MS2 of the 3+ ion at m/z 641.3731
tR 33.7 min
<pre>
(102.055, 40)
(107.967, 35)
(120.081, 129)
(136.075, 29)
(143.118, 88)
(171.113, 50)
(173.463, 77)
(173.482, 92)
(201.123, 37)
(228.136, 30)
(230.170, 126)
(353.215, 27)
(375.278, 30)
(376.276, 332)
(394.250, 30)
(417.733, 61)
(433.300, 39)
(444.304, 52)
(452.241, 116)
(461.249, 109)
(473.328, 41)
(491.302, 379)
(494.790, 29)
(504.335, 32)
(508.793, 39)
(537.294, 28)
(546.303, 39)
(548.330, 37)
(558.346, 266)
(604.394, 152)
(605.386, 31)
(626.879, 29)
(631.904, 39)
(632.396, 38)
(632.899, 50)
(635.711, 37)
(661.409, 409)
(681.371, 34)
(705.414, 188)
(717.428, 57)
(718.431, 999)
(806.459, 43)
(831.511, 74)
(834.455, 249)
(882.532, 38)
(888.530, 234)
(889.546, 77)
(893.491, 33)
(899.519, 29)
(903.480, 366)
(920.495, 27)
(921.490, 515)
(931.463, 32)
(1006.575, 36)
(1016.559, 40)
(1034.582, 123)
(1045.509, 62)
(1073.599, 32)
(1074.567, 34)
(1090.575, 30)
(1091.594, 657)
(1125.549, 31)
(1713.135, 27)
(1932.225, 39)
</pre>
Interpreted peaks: 376.28 y1+ +K(+229.16); 491.30 y2+ +D; 604.39 y3+ +L; 661.41 y4+ +G; 718.43 y5+ +G; 831.51 y6+ +I; 888.53 y7+ +G; 444.30 b2+ +(+229.16)-TI; 558.35 b3+ +N; 705.41 b4+ +F; 834.46 b5+ +E; 921.49 b6+ +S; 1034.58 b7+ +L; 1091.59 b8+ +G; 903.48 b6-H2O+; 1016.56 b7-H2O+; 1074.57 b8-NH3+; 806.46 a5+; 893.49 a6+; 1006.58 a7+; 143.12 internal-LG-CO; 171.11 internal-LG; 201.12 internal-SL; 228.14 internal-IN; 102.06 imm E; 120.08 imm F; 230.17 tag ion
Rank 1: (+229.16)-TINFESLGIGGLDK(+229.16) (confident)
Modifications: a TMT 6/10/11-plex tag on the N-terminus and a TMT 6/10/11-plex tag on K14
Molecular formula: C81[13C]8H146N18[15N]2O26
Calculated monoisotopic mass: 1921.0926 Da
Precursor error: +2.5 ppm
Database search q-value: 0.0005
Organism: Chlamydomonas reinhardtii
Residues the ladder does not order: T1-I2

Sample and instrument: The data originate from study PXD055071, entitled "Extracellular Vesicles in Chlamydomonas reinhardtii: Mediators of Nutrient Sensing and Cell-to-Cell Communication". The sample material stems from Chlamydomonas reinhardtii. Proteins were cut into peptides with trypsin. Spectra were recorded on Orbitrap Fusion using HCD fragmentation.